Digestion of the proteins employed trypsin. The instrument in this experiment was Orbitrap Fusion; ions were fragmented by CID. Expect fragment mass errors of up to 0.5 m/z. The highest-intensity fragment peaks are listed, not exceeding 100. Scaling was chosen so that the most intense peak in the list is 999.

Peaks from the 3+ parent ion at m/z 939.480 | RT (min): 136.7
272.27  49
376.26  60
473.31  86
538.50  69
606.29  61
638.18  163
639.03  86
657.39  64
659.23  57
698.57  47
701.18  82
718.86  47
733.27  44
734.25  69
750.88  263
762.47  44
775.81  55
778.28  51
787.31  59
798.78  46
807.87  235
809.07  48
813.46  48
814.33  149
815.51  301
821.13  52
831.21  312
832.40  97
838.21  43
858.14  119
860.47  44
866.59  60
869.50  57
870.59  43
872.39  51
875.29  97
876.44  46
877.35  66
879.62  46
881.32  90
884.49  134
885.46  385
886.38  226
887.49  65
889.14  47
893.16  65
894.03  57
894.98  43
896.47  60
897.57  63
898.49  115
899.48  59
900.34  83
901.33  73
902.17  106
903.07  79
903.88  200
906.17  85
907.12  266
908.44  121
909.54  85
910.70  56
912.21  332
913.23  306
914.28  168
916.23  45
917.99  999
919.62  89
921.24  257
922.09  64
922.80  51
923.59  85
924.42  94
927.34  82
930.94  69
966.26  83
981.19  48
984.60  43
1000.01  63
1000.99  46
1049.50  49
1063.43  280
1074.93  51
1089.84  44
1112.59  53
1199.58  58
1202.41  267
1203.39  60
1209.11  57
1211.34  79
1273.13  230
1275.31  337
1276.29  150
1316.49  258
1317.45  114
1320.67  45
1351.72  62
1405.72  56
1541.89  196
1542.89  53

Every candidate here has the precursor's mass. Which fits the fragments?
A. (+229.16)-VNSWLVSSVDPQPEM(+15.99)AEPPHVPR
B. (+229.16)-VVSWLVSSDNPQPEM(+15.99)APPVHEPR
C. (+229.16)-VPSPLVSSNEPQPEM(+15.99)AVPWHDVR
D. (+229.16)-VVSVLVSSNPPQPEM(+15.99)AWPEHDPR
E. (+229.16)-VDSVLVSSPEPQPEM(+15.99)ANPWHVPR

Option B. The b and y ion matches total 12 for A, 19 for B, 4 for C, 6 for D and 3 for E.

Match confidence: very strong
Ion assignments: 1275.31 (y_11+) | 831.21 (y_7+) | 1202.41 (b_9+) | 750.88 (y_13++) | 1316.49 (b_10+) | 807.87 (y_14++) | 1273.13 (b_21++) | 638.18 (y_11++) | 1276.29 (y_11+ isotope) | 814.33 (b_5+) | 884.49 (b_14++) | 1317.45 (b_10+ isotope) | 902.17 (y_8+) | 832.40 (y_7+ isotope) | 875.29 (b_14-H2O++) | 701.18 (b_4+) | 903.07 (y_8+ isotope) | 734.25 (y_6+) | 1203.39 (b_9+ isotope)